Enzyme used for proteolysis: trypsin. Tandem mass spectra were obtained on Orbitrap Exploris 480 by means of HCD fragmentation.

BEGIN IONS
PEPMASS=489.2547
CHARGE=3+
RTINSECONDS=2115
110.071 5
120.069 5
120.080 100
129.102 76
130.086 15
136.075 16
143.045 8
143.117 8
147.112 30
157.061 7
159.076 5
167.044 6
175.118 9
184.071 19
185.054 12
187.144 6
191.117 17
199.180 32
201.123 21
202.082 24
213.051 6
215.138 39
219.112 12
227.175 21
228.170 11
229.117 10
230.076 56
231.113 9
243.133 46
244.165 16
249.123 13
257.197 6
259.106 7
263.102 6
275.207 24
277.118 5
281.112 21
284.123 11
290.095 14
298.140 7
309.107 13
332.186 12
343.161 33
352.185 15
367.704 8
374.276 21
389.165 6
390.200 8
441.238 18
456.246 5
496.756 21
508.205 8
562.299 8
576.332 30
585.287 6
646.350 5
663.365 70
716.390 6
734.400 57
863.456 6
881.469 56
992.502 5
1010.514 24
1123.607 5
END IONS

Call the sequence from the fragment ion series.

The neutral mass is 1464.742 Da for the 3+ precursor at m/z 489.2547.

With water plus a proton (19.018) as the starting point, the y ladder from the C-terminus reads:
y1 147.112: +128.094 = K
y2 275.207: +128.095 = K
y3 374.276: +99.069 = V
y5 576.332: +202.056 = a gap that could be D + S
y6 663.365: +87.033 = S
y7 734.400: +71.035 = A
y8 881.469: +147.069 = F
y9 1010.514: +129.045 = E
y10 1123.607: +113.093 = L/I
Last y ion to MH+: 342.14 = a gap, not read here

b series, N-terminal end first, starting from the mass of a proton (1.007):
b2 230.076: +229.069 = a gap that could be D + N
b3 343.161: +113.085 = L/I
b4 456.246: +113.085 = L/I
b5 585.287: +129.041 = E

Reading, N- to C-terminus: [229.069]LLEFAS[202.056]VKK (unresolved stretches are given as masses). Read L as L or I.

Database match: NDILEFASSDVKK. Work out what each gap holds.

229.069: ND, 229.070 by calculation
202.056: SD, 202.059 by calculation
Its calculated mass is 1464.746 Da, and the precursor gives 1464.742.

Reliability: 99%
Labelled peaks:
- 147.112: y1
- 275.207: y2
- 374.276: y3
- 576.332: y5
- 663.365: y6
- 332.186: y6++
- 734.400: y7
- 367.704: y7++
- 881.469: y8
- 441.238: y8++
- 1010.514: y9
- 1123.607: y10
- 562.299: y10++
- 230.076: b2
- 343.161: b3
- 456.246: b4
- 585.287: b5
- 129.102: y1-H2O
- 130.086: y1-NH3
- 257.197: y2-H2O
- 716.390: y7-H2O
- 863.456: y8-H2O
- 992.502: y9-H2O
- 496.756: y9-H2O++
- 213.051: b2-NH3
- 202.082: a2
- 159.076: internal AS
- 191.117: internal FA-CO
- 199.180: internal IL-CO
- 201.123: internal DI-CO
- 215.138: internal LE-CO
- 219.112: internal FA
- 227.175: internal IL
- 228.170: internal VK
- 229.117: internal DI
- 243.133: internal LE
- 249.123: internal EF-CO
- 259.106: internal EF-H2O
- 277.118: internal EF
- 290.095: internal SSD
- 389.165: internal SSDV
- 390.200: internal LEF
- 120.080: imm F